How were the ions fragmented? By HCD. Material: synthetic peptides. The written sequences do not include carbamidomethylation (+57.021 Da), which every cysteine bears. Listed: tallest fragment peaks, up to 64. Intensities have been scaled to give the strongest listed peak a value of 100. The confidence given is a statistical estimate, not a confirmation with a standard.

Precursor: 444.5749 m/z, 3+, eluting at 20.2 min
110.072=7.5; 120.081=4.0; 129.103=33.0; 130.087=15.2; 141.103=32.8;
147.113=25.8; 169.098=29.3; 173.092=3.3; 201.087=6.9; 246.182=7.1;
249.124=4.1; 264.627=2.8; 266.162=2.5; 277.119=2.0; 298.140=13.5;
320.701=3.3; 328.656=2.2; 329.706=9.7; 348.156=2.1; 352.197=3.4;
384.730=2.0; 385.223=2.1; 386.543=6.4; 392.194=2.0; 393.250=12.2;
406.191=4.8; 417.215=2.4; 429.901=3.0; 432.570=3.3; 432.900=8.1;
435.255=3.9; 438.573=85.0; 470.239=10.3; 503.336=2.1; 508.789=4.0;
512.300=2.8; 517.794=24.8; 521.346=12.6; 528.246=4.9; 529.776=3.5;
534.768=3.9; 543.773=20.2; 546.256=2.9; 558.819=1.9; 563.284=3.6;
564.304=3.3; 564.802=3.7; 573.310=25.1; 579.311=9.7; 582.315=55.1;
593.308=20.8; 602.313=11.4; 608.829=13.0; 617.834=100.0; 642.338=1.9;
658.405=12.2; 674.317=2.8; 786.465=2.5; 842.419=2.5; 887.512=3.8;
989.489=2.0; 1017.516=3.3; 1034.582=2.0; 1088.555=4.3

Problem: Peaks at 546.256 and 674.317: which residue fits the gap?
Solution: gap=128.061; residue=glutamine (Q); residue mass=128.059

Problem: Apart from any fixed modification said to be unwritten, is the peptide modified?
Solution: No, none to report.

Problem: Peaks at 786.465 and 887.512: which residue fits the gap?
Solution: Between the peaks lies a gap of 101.047, matching threonine (T), for which the residue mass is 101.048.

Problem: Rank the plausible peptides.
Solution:
1. PAEFTQHKFVK - 0.99

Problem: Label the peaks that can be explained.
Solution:
110.072	imm(H)
120.081	imm(F)
129.103	y(1)-H2O
130.087	y(1)-NH3
141.103	a(2)
147.113	y(1)
169.098	b(2)
173.092	internal-AE-CO
201.087	internal-AE
246.182	y(2)
249.124	internal-FT
266.162	internal-HK
277.119	internal-EF
298.140	b(3)
329.706	y(5)++
348.156	internal-AEF
385.223	y(6)-NH3++
393.250	y(3)
406.191	b(7)++
435.255	y(7)-H2O++
438.573	precursor-H2O+++
470.239	b(8)++
503.336	y(4)-H2O
508.789	y(8)-H2O++
512.300	internal-HKFV
517.794	y(8)++
521.346	y(4)
528.246	b(5)-H2O
534.768	b(9)-H2O++
543.773	b(9)++
546.256	b(5)
573.310	y(9)-H2O++
582.315	y(9)++
593.308	b(10)++
608.829	y(10)-H2O++
617.834	y(10)++
658.405	y(5)
674.317	b(6)
786.465	y(6)
887.512	y(7)
1034.582	y(8)